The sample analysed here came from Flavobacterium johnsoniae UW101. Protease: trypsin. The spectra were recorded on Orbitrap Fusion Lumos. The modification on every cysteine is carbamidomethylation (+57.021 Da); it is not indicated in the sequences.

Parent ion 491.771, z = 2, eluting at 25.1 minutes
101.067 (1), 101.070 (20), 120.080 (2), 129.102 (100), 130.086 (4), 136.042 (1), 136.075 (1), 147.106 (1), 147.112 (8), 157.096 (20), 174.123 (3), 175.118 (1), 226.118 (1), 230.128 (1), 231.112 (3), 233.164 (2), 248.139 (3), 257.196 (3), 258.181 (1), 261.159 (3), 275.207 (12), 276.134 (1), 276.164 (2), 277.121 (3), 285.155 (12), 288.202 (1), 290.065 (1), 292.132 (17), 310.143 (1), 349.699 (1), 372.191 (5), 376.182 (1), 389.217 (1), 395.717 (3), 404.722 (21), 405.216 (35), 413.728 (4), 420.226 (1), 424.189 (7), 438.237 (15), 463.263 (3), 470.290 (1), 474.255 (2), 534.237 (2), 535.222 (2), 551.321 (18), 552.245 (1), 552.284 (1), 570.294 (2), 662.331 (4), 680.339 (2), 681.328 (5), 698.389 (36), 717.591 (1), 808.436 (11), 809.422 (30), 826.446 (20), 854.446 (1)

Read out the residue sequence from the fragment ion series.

The 2+ precursor at m/z 491.771 corresponds to a neutral mass of 981.527 Da.

y-ion ladder, read starting at the C-terminus, from H2O plus a proton (19.018):
y1 147.112: +128.094 = K
y2 275.207: +128.095 = K
y3 438.237: +163.030 = M(+31.99)
y4 551.321: +113.084 = L/I
y5 698.389: +147.068 = F
y6 826.446: +128.057 = Q
Step from the final y ion to the whole peptide (MH+): 156.09 = possibly R, or G + V (order not shown)

b series (read from the N-terminus; start 1.007, a proton):
b? 157.096: +156.089 = possibly R, or G + V (order not shown)
b? 285.155: +128.059 = Q

What the steps support is <156.089>QFLM[Dioxidation]KK; they leave the rest open. Mass does not tell L from I, so L stands for either.

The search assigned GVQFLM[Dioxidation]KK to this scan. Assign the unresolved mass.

156.089 Da is GV, whose residues add up to 156.090.
Peptide mass: 981.532 Da (calculated).

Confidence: 0.90
Identified fragments: 101.070 [imm Q]; 120.080 [imm F]; 129.102 [a2+]; 130.086 [y1-NH3+]; 147.112 [y1+]; 157.096 [b2+]; 233.164 [int. FL-CO]; 248.139 [int. QF-CO]; 257.196 [y2-H2O+]; 258.181 [y2-NH3+]; 261.159 [int. FL]; 275.207 [y2+]; 276.134 [int. QF]; 276.164 [y4++]; 277.121 [int. LM[Dioxidation]]; 285.155 [b3+]; 292.132 [int. M[Dioxidation]K]; 349.699 [y5++]; 389.217 [int. QFL]; 405.216 [y6-NH3++]; 413.728 [y6++]; 420.226 [y3-H2O+]; 424.189 [int. FLM[Dioxidation]]; 438.237 [y3+]; 463.263 [y7++]; 551.321 [y4+]; 552.245 [int. QFLM[Dioxidation]]; 552.284 [int. FLM[Dioxidation]K]; 698.389 [y5+]; 809.422 [y6-NH3+]; 826.446 [y6+]